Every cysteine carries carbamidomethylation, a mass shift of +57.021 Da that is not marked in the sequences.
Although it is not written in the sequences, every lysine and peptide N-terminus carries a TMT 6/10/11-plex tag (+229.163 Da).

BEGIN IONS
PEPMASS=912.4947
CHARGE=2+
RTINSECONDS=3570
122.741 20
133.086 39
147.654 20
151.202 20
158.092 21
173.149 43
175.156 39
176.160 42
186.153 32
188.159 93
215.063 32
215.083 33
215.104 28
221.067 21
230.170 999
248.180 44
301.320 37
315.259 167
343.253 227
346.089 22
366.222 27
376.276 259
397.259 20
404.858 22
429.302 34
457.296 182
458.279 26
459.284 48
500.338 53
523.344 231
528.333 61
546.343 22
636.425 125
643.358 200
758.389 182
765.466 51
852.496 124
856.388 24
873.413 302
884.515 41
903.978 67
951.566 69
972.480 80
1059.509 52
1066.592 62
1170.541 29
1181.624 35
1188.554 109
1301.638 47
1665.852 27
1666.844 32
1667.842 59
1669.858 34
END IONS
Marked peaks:
376.276 → y1
523.344 → y2
636.425 → y3
765.466 → y4
852.496 → y5
951.566 → y6
1066.592 → y7
1181.624 → y8
343.253 → b1
457.296 → b2
528.333 → b3
643.358 → b4
758.389 → b5
873.413 → b6
972.480 → b7
1059.509 → b8
1188.554 → b9
1301.638 → b10
856.388 → b6-NH3
1170.541 → b9-H2O
315.259 → a1
429.302 → a2
500.338 → a3
903.978 → precursor-NH3++
215.104 → internal-DV
346.089 → internal-DDD
230.170 → tag ion
Candidate: LNADDDVSEIFK
Conf.: confident, 99%
Other possibilities: none
Formula: C75[13C]8H132N16[15N]2O27; Monoisotopic mass: 1822.9718 Da; Matched intensity: 81%; Neutral mass: 1822.975 Da; Order not shown by the fragments: none

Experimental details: Digested with trypsin.